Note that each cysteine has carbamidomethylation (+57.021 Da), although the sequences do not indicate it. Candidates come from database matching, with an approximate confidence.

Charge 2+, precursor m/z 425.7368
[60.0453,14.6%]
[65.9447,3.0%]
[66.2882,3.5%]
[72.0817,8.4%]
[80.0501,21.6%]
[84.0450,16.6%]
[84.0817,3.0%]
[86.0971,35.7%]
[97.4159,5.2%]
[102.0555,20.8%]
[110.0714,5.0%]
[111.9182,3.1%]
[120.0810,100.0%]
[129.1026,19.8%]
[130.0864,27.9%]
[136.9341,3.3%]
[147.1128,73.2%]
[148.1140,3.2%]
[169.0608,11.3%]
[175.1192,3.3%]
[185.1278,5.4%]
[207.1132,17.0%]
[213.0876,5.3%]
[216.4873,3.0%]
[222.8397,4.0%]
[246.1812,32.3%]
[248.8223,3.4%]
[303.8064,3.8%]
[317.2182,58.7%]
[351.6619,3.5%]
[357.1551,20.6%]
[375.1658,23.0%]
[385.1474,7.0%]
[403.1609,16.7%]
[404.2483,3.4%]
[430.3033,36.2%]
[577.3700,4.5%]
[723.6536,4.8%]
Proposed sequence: EGSFLAVK (secure)
Modified residues: none
Chemical formula: C39H63N9O12
Monoisotopic mass: 849.4596 Da
Intensity explained: 76%
Bond coverage: 5 of 7
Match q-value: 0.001
Protein's organism: Nitrososphaera viennensis
Neutral mass: 849.459 Da
Peak identities:
[60.0453,14.6%] = immonium S
[65.9447,3.0%] = unassigned
[66.2882,3.5%] = unassigned
[72.0817,8.4%] = immonium V
[80.0501,21.6%] = unassigned
[84.0450,16.6%] = immonium E-H2O
[84.0817,3.0%] = immonium K-NH3
[86.0971,35.7%] = immonium L/I
[97.4159,5.2%] = unassigned
[102.0555,20.8%] = a1
[110.0714,5.0%] = unassigned
[111.9182,3.1%] = unassigned
[120.0810,100.0%] = immonium F
[129.1026,19.8%] = y1-H2O
[130.0864,27.9%] = y1-NH3
[136.9341,3.3%] = unassigned
[147.1128,73.2%] = y1
[148.1140,3.2%] = unassigned
[169.0608,11.3%] = b2-H2O
[175.1192,3.3%] = unassigned
[185.1278,5.4%] = LA internal
[207.1132,17.0%] = unassigned
[213.0876,5.3%] = unassigned
[216.4873,3.0%] = unassigned
[222.8397,4.0%] = unassigned
[246.1812,32.3%] = y2
[248.8223,3.4%] = unassigned
[303.8064,3.8%] = unassigned
[317.2182,58.7%] = y3
[351.6619,3.5%] = unassigned
[357.1551,20.6%] = unassigned
[375.1658,23.0%] = unassigned
[385.1474,7.0%] = unassigned
[403.1609,16.7%] = b4-H2O
[404.2483,3.4%] = unassigned
[430.3033,36.2%] = y4
[577.3700,4.5%] = y5
[723.6536,4.8%] = unassigned

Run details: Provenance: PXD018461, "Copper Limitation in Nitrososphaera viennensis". This one is from Nitrososphaera viennensis EN76. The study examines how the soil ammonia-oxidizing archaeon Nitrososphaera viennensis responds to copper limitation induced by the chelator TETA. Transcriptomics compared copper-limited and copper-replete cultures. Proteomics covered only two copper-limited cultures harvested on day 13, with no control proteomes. Experimental condition: strain: EN76; material: cells; treatment: copper limitation (TETA chelator); time: 13 days; extract: TRIzol protein extract. Digestion: trypsin. Which instrument? Q Exactive Plus. Where isotope peaks gave a fragment's charge, it was converted to its singly charged m/z.